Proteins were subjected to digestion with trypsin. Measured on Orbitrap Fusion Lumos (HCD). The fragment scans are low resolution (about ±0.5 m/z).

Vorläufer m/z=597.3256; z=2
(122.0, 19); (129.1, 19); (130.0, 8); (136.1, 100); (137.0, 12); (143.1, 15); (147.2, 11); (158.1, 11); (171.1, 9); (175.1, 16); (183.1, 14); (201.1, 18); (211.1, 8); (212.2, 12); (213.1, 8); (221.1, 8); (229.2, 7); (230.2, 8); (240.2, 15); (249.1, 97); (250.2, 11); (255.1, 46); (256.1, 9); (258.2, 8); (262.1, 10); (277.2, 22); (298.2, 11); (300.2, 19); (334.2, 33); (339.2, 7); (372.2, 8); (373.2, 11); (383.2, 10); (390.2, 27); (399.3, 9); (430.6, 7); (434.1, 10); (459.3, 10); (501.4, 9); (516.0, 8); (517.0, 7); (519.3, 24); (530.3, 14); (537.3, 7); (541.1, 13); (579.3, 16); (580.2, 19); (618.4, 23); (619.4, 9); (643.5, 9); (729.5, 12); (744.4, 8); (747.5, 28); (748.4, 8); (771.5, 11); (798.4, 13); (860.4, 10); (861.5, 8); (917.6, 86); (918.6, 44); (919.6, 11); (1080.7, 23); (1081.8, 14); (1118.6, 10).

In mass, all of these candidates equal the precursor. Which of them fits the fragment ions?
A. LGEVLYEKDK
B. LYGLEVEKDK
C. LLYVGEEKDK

The answer is B. b and y ions with a match: 9 for A, 14 for B and 6 for C.

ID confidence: 0.99
Fragment matches:
129.1  y1-H2O
136.1  imm Y
147.2  y1
249.1  a2
262.1  y2
277.2  b2
334.2  b3
372.2  y3-H2O
390.2  y3
459.3  y8²⁺
519.3  y4
541.1  y9²⁺
618.4  y5
619.4  y5 isotope
747.5  y6
748.4  y6 isotope
860.4  y7
917.6  y8
918.6  y8 isotope
1080.7  y9
1081.8  y9 isotope